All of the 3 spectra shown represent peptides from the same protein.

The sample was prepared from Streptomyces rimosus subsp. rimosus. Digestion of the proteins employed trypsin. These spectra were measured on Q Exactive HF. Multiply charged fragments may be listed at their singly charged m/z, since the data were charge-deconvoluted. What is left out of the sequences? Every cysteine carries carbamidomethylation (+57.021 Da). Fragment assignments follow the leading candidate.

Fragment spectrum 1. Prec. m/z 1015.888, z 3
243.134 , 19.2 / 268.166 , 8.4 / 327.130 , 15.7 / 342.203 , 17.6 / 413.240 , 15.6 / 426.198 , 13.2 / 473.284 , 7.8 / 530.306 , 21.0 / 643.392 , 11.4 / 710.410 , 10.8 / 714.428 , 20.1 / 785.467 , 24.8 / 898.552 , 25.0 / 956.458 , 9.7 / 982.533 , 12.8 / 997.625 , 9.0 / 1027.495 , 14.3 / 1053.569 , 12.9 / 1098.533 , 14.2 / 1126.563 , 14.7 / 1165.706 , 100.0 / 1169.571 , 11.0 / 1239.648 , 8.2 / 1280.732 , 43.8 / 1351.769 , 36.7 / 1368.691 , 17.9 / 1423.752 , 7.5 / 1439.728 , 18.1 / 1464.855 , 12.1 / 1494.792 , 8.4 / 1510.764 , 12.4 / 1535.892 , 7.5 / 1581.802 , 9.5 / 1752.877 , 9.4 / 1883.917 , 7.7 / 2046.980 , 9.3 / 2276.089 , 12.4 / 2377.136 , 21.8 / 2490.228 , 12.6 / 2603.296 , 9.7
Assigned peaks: 1165.71 = y13+, 1280.73 = y14+, 1351.77 = y15+, 898.55 = y10+, 785.47 = y9+, 530.31 = y6+, 714.43 = y8+, 243.13 = b2+, 1439.73 = b14+, 1368.69 = b13+, 342.20 = b3+, 413.24 = b4+, 1126.56 = b11+, 1510.76 = b15+, 1464.86 = y16+, 643.39 = y7+, 710.41 = b7+, 1581.80 = b16+, 997.63 = y11+, 268.17 = VAP internal, 1239.65 = b12+, 473.28 = y5+, 1535.89 = y17+
Interpretation: LEVAPSITEADLEAAALADPAVLAALGGAGIR
Chance of being right: 99%
Other possibilities: n/a

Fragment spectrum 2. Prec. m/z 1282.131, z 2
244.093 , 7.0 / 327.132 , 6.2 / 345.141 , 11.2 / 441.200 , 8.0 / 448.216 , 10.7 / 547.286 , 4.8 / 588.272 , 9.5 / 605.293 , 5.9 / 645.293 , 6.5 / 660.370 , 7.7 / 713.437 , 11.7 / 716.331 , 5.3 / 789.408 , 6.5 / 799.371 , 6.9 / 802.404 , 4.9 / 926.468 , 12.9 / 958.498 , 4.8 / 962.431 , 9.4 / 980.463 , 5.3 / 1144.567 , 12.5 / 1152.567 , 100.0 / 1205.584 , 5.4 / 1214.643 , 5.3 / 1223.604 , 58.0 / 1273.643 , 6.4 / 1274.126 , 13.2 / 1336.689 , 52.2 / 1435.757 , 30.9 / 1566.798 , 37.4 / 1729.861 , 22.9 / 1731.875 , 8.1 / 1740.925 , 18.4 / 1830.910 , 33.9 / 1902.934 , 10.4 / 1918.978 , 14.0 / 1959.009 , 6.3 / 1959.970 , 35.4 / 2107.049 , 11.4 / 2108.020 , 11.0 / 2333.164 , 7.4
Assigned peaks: 1152.57 = y10+, 1223.60 = y11+, 1336.69 = y12+, 1566.80 = y14+, 1830.91 = y16+, 1435.76 = y13+, 1729.86 = y15+, 926.47 = y8+, 345.14 = b3+, 448.22 = y4+, 588.27 = b5-NH3+, 441.20 = b4-NH3+, 660.37 = y6+, 244.09 = b2+, 789.41 = y7+, 645.29 = b6-NH3+, 327.13 = b3-H2O+, 605.29 = b5+, 1205.58 = y11-H2O+, 716.33 = b7-NH3+, 547.29 = y5+
Interpretation: QDTLFGATYMVLAPEHELVSGER
Chance of being right: 99%
Other possibilities: n/a

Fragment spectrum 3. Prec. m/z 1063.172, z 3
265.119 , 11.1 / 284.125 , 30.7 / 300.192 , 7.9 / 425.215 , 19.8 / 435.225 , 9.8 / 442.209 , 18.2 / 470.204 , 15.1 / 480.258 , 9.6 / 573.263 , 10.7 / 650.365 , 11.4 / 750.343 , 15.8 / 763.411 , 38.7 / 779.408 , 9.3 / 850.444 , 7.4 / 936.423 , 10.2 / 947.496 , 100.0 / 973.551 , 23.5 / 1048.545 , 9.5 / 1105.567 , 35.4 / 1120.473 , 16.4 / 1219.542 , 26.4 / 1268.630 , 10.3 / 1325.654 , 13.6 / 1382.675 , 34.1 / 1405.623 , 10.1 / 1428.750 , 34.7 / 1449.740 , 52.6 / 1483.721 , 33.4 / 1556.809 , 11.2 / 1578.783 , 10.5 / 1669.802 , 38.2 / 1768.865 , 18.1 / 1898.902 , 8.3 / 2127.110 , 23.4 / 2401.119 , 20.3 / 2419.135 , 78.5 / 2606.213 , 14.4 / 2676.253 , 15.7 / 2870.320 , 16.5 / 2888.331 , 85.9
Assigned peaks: 947.50 = y9+, 2888.33 = y27+, 2419.14 = y23+, 1669.80 = y16+, 1105.57 = y11+, 1382.68 = y14+, 1483.72 = y15+, 284.13 = PDA internal, 2401.12 = y23-H2O+, 1768.87 = y17+, 2870.32 = y27-H2O+, 2676.25 = y25+, 470.20 = PDAW internal, 1325.65 = y13+, 650.37 = y6+, 1268.63 = y12+, 480.26 = y4+, 1048.55 = y10+, 779.41 = y7+, 300.19 = b3+, 850.44 = y8+
Interpretation: SIVPDAWPEGTHEVWTGGYGTPAEAVAAYR
Chance of being right: 99%
Other possibilities: n/a

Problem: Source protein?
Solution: Leucine--tRNA ligase (leuS, A0ABY3Z6D1).

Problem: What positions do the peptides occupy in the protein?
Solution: QDTLFGATYMVLAPEHELVSGER (320-342), SIVPDAWPEGTHEVWTGGYGTPAEAVAAYR (343-372), LEVAPSITEADLEAAALADPAVLAALGGAGIR (916-947).

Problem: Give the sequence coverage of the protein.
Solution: They cover 85 of 962 residues (9%).